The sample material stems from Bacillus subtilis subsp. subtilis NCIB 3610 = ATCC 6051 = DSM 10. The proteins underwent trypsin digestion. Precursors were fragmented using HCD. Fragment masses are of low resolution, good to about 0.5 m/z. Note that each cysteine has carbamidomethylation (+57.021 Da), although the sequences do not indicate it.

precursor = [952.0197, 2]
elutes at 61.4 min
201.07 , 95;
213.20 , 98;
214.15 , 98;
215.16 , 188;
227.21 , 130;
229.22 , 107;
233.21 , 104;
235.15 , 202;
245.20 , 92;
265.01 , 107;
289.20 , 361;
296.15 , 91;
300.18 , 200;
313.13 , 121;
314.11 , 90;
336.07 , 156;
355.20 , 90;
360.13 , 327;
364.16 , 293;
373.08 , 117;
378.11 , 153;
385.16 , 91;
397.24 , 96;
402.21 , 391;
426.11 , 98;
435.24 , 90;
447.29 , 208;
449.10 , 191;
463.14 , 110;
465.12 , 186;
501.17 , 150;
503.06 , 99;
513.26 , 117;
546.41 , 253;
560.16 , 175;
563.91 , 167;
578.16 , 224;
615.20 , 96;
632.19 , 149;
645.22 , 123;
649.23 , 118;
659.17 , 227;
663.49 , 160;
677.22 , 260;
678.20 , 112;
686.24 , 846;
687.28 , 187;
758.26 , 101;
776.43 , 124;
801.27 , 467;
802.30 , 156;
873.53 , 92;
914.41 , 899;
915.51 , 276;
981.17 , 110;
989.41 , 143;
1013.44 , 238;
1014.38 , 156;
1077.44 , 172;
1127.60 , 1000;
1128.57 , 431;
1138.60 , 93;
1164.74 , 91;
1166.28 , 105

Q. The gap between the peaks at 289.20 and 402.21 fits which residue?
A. The step is 113.01; leucine or isoleucine (L/I) has residue mass 113.08 and matches it.

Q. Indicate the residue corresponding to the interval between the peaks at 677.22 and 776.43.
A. Gap: 99.21 | Match: valine (V) | Residue mass: 99.07

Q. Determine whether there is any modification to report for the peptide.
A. None.

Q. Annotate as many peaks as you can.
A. 215.16 b2, 289.20 y3, 360.13 b3-H2O, 378.11 b3, 402.21 y4, 449.10 b4, 501.17 y5, 560.16 b5-H2O, 578.16 b5, 649.23 a6, 659.17 b6-H2O, 663.49 y13++, 677.22 b6, 678.20 b6 M+1, 686.24 y7, 687.28 y7 M+1, 758.26 b7-H2O, 776.43 b7, 801.27 y8, 802.30 y8 M+1, 914.41 y9, 915.51 y9 M+1, 989.41 b9, 1013.44 y10, 1014.38 y10 M+1, 1127.60 y11, 1128.57 y11 M+1

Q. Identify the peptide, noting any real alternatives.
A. LTYAEVVNVIDGQVLGGR
Confidence: 99%
Runners-up: none in contention